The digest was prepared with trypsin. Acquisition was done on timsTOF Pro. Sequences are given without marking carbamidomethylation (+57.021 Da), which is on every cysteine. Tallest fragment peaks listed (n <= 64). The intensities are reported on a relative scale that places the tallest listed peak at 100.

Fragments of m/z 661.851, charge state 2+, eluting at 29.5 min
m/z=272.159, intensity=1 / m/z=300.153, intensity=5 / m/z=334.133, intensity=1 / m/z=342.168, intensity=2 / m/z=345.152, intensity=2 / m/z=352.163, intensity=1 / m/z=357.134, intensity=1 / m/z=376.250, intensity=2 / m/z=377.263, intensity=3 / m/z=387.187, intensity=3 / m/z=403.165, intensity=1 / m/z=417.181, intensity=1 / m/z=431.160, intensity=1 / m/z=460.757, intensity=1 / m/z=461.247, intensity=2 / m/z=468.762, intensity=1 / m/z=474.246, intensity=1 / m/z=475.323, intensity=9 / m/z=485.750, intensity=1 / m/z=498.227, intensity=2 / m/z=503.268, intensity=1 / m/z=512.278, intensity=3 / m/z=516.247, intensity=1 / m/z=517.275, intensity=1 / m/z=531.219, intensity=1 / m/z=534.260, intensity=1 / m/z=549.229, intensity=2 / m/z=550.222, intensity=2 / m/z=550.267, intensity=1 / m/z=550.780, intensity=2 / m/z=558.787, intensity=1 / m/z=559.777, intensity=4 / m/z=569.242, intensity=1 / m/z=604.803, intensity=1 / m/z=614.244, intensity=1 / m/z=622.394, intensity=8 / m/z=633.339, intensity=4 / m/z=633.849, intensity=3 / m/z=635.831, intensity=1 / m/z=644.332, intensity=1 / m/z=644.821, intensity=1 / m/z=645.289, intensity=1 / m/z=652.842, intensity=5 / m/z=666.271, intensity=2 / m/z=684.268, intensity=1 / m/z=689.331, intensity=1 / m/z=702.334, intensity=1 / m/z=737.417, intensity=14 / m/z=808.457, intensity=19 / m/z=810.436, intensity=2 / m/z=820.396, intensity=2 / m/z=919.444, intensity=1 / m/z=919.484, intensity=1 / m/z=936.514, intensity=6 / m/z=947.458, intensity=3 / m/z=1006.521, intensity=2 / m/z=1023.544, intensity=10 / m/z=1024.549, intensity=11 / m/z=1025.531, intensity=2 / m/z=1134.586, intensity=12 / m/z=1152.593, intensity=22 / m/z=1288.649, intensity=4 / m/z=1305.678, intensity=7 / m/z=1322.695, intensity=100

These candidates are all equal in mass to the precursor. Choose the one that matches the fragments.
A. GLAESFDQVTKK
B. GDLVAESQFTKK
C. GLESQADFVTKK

C, i.e. GLESQADFVTKK. b and y ions with a match: 5 for A, 3 for B and 14 for C.

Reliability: 0.99
What each peak is:
mz,ion
272.159,a3
300.153,b3
376.250,y3
387.187,b4
468.762,y8++
475.323,y4
498.227,b5-NH3
503.268,y9-H2O++
512.278,y9++
622.394,y5
633.339,y11++
652.842,precursor-H2O++
737.417,y6
808.457,y7
919.484,y8-NH3
936.514,y8
947.458,b9
1006.521,y9-NH3
1023.544,y9
1024.549,y9 isotope
1134.586,y10-H2O
1152.593,y10
1322.695,precursor